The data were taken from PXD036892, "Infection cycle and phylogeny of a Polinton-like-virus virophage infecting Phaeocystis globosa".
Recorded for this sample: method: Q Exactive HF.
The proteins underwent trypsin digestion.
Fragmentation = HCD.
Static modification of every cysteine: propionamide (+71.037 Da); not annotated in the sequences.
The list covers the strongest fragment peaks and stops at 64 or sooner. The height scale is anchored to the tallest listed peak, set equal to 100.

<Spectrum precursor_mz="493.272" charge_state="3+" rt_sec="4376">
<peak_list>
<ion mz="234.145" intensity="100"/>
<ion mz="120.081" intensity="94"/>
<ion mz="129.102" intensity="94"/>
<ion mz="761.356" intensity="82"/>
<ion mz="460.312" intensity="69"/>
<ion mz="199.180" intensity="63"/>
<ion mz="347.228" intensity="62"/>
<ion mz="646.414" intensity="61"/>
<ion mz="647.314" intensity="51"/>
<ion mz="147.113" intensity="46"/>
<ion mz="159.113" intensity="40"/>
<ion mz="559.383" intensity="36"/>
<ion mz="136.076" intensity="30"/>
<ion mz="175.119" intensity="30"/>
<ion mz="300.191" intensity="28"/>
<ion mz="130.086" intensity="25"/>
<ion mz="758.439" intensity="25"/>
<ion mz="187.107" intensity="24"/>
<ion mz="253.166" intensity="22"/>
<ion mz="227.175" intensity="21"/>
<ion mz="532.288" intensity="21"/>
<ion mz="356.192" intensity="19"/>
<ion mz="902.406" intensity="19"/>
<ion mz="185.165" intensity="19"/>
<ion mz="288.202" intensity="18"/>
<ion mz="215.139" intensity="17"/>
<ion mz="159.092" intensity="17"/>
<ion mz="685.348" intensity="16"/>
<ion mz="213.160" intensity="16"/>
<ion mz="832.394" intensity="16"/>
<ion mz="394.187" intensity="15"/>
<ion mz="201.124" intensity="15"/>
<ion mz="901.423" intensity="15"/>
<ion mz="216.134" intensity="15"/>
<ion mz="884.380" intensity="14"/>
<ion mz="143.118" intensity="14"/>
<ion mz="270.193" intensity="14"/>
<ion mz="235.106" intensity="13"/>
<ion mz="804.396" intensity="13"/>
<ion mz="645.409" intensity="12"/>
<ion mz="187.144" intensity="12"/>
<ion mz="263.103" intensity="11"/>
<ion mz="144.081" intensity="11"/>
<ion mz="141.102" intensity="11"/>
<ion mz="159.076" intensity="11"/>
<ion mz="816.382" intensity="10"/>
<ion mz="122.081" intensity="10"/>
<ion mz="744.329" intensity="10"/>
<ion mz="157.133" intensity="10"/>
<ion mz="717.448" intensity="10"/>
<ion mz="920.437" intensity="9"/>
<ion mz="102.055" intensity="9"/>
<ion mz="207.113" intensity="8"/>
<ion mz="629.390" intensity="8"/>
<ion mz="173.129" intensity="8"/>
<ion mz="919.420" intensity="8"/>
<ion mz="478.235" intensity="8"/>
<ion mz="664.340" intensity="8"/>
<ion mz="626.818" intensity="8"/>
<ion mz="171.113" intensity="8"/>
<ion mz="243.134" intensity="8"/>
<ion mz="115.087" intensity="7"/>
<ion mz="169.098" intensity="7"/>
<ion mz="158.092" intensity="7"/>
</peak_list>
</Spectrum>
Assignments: y2+ at 234.145, imm(F) at 120.081, y1-H2O+ at 129.102, b6+ at 761.356, y4+ at 460.312, int. II-CO at 199.180, y3+ at 347.228, y6+ at 646.414, b5+ at 647.314, y1+ at 147.113, int. SV-CO at 159.113, y5+ at 559.383, int. SVI at 300.191, y1-NH3+ at 130.086, int. SV at 187.107, b2-NH3+ at 253.166, int. II at 227.175, b4+ at 532.288, b8-NH3+ at 902.406, int. VI-CO at 185.165, int. VI at 213.160, b7+ at 832.394, int. IS at 201.124, b8-H2O+ at 901.423, y2-H2O+ at 216.134, b2+ at 270.193, int. FD-CO at 235.106, a7+ at 804.396, int. FD at 263.103, int. AS at 159.076, b6-NH3+ at 744.329, y7+ at 717.448, y6-NH3+ at 629.390, int. IS-CO at 173.129, b8+ at 919.420, int. SV-H2O at 169.098
Plausible peptides: {"LRFDDNASVIISK": "near certain"}
Mods: none; Elemental formula: C65H108N18O21; Theoretical neutral mass: 1476.7936 Da; Intensity explained: 76%; Cleavages seen: 10 of 12; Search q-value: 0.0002; Residues whose order the peaks leave open: L1-R2, F3-D4